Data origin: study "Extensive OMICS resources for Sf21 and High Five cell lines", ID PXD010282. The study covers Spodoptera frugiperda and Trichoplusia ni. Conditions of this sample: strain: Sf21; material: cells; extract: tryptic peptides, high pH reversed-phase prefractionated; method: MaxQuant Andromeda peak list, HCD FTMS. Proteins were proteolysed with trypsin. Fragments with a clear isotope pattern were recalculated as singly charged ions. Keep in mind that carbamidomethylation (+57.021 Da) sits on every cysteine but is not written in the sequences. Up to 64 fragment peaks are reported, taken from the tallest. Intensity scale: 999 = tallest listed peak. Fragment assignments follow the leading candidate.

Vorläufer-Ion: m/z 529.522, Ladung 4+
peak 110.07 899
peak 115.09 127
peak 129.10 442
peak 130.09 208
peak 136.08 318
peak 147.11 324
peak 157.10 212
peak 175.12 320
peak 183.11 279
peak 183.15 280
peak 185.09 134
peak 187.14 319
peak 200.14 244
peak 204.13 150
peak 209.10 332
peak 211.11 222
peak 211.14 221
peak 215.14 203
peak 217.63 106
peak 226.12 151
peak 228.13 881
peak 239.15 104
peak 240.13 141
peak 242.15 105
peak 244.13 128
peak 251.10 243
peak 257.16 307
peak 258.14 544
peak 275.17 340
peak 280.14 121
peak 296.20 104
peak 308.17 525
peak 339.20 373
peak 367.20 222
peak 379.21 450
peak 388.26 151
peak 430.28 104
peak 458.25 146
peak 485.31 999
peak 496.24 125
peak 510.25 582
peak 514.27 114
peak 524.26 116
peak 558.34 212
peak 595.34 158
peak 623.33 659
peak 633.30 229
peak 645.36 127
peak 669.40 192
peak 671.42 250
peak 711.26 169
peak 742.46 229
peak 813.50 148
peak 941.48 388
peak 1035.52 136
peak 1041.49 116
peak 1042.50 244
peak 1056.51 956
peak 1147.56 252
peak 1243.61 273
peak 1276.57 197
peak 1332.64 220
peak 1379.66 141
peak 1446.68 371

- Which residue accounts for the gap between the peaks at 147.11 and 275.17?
  The two peaks differ by 128.06; this matches glutamine (Q), residue mass 128.06.

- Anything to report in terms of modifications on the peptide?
  No, none.

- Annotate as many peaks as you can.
  y1 (147.11), y2 (275.17), y3 (388.26), y4 (485.31), y6 (669.40), y9 (1035.52), y12 (1379.66), b3 (308.17), b4 (379.21), b5 (510.25), b6 (623.33), b12 (1332.64), b13 (1446.68), y1-H2O (129.10), y1-NH3 (130.09), y2-H2O (257.16), y2-NH3 (258.14), a6 (595.34), internal-AHA (280.14), internal-PLQ (339.20), H immonium (110.07)

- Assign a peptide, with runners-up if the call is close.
  VAHAMLLDQTHDNPSPLQK
ID confidence: 0.99
Runners-up: none close

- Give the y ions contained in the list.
  y1, y2, y3, y4, y6, y9 and y12.

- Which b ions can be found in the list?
  b3, b4, b5, b6, b12 and b13.

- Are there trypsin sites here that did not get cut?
  None.

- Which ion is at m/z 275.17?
  m/z: 275.17 | Ion: y2 | Description: the last 2 residues (QK), charge 1+